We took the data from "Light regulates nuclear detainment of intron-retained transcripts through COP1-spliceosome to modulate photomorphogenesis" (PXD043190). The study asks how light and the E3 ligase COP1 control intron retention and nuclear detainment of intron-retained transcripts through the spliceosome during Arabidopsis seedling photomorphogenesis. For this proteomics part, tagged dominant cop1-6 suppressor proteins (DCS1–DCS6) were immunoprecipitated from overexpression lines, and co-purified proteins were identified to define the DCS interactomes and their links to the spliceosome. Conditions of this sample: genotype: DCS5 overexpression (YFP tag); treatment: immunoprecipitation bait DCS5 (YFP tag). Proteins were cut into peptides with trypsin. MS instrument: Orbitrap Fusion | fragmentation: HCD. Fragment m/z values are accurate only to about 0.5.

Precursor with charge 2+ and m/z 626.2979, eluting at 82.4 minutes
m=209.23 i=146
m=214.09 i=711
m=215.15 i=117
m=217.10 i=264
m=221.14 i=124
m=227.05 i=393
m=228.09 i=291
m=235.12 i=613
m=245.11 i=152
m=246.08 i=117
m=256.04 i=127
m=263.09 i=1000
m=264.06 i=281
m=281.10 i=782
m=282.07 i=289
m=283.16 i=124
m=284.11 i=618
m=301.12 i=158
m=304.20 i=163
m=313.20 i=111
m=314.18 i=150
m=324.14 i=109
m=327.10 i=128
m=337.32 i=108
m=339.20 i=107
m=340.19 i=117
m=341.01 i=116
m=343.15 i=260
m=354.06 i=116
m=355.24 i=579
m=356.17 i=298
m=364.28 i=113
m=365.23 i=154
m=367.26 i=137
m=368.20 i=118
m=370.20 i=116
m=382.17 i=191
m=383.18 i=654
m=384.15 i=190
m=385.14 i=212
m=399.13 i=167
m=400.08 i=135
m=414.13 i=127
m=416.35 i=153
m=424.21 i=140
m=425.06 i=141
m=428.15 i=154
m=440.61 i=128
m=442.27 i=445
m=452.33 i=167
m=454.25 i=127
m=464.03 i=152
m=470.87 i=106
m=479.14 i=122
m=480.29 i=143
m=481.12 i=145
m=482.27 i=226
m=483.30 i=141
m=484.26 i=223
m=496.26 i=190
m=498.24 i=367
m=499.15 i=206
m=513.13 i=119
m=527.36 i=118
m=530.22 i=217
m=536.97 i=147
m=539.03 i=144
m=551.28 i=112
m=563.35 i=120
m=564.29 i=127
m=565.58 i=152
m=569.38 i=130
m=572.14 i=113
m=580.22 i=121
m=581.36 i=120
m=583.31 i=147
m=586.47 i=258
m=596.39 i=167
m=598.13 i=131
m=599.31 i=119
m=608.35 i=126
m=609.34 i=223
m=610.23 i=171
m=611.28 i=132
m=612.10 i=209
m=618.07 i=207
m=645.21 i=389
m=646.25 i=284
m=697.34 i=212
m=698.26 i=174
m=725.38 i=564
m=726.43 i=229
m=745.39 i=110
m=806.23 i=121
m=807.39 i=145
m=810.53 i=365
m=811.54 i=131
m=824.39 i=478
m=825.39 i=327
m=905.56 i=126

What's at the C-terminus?
That is phenylalanine (F).

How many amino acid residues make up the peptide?
11 residues.

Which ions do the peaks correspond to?
281.10 (y2 +DF); 428.15 (y3 +F); 810.53 (y7); 214.09 (b2 +VN); 442.27 (b4 +LD); 725.38 (b7 +PEG); 824.39 (b8 +V); 424.21 (b4-H2O); 807.39 (b8-NH3); 726.43 (b7 M+1); 811.54 (y7 M+1); 825.39 (b8 M+1)

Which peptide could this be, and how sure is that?
#1 VNLDPEGVFDF: 99%

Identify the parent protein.
Co-chaperone protein p23-1 (P23-1, Q8L7U4), residues 30 to 40; number of other genes with the same peptide: 3.